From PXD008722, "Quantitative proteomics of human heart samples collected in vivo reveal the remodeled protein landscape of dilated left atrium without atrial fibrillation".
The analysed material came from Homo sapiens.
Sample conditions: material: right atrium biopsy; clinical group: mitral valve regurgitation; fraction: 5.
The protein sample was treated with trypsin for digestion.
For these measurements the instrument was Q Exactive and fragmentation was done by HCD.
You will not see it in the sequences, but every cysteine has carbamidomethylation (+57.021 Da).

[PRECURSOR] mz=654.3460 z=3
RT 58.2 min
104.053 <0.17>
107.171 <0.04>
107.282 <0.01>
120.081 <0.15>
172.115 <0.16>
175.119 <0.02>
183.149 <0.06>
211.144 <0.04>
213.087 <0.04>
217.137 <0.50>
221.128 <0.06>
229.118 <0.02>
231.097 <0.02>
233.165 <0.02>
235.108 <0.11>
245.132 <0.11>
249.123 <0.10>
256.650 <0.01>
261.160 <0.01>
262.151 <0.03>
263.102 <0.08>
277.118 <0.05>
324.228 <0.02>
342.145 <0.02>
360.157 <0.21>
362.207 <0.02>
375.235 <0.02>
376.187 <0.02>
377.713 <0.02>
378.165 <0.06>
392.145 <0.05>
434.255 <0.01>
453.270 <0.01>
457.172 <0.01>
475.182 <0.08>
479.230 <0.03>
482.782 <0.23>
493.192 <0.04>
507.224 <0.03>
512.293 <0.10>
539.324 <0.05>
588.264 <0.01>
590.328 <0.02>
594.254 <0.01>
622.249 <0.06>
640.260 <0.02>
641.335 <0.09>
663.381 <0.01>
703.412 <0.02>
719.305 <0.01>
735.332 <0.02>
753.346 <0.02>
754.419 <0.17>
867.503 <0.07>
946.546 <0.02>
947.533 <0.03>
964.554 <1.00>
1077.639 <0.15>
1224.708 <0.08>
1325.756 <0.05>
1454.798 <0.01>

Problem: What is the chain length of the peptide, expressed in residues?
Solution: 16 residues long.

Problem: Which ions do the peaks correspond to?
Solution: 175.12 is y1, 262.15 is y2, 375.24 is y3, 512.29 is y4, 256.65 is y4²⁺, 641.34 is y5, 754.42 is y6, 377.71 is y6²⁺, 867.50 is y7, 434.26 is y7²⁺, 964.55 is y8, 482.78 is y8²⁺, 1077.64 is y9, 539.32 is y9²⁺, 1224.71 is y10, 1325.76 is y11, 663.38 is y11²⁺, 1454.80 is y12, 245.13 is b2, 360.16 is b3, 507.22 is b4, 946.55 is y8-H2O, 947.53 is y8-NH3, 342.15 is b3-H2O, 719.31 is b6-H2O, 217.14 is a2, 479.23 is a4, 183.15 is LP-CO internal, 211.14 is LP internal, 213.09 is ET-H2O internal, 221.13 is TF-CO internal, 229.12 is LD internal, 231.10 is ET internal, 233.17 is FL-CO internal, 235.11 is DF-CO internal, 249.12 is TF internal, 261.16 is FL internal, 263.10 is DF internal, 277.12 is FE internal, 324.23 is LPI internal, 362.21 is TFL internal, 376.19 is LDF internal, 378.17 is FET internal, 392.15 is DFE internal, 453.27 is PILQ(deam) internal, 493.19 is DFET internal, 590.33 is PILQ(deam)H internal, 703.41 is PILQ(deam)HI internal, 104.05 is M immonium, 120.08 is F immonium

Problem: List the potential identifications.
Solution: MLDFETFLPILQ(deam)HISR
ID confidence: very high

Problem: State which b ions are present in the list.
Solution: b2, b3 and b4.

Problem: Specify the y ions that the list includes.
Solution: y1, y2, y3, y4, y5, y6, y7, y8, y9, y10, y11 and y12.